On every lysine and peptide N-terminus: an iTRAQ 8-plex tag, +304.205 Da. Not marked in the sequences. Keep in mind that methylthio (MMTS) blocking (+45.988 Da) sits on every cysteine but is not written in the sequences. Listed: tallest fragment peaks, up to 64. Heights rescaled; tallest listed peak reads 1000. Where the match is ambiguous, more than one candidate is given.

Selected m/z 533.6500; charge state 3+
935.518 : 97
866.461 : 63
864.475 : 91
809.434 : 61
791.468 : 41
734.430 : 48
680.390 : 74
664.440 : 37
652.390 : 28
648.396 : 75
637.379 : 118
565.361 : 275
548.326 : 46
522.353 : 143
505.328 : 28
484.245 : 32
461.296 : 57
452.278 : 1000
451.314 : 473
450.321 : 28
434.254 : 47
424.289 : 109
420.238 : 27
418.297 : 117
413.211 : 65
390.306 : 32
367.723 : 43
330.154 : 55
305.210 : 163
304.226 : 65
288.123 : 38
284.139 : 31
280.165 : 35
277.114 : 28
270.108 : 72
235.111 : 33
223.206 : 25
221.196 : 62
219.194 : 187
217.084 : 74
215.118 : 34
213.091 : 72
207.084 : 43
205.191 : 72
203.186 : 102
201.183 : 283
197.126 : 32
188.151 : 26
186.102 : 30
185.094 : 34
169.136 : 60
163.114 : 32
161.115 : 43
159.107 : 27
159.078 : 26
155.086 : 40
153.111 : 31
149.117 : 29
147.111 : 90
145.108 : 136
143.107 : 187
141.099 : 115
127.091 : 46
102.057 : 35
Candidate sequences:
  FPVTDAVNK (almost certain, 99%)
Modifications: only the fixed ones | Elemental formula: C59[13C]14H119N17[15N]2O20 | Backbone bonds with an ion: 6 of 8 | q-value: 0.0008 | From protein: Plectin (PLEC, Q15149) | Residues: 4467-4475 | Order not fixed by the main ion series: P2-V3, T4-D5
Marked peaks:
y1+: 451.314
y2+: 565.361
y3+: 664.440
b1+: 452.278
b3+: 648.396
b5+: 864.475
b6+: 935.518
y2-NH3+: 548.326
a1+: 424.289
intact tag: 305.210

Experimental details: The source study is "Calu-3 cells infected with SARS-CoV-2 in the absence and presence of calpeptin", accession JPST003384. Species: Homo sapiens. Experimental condition: strain: Calu-3; material: cells. Proteins were cut into peptides with trypsin. Run on TripleTOF 5600.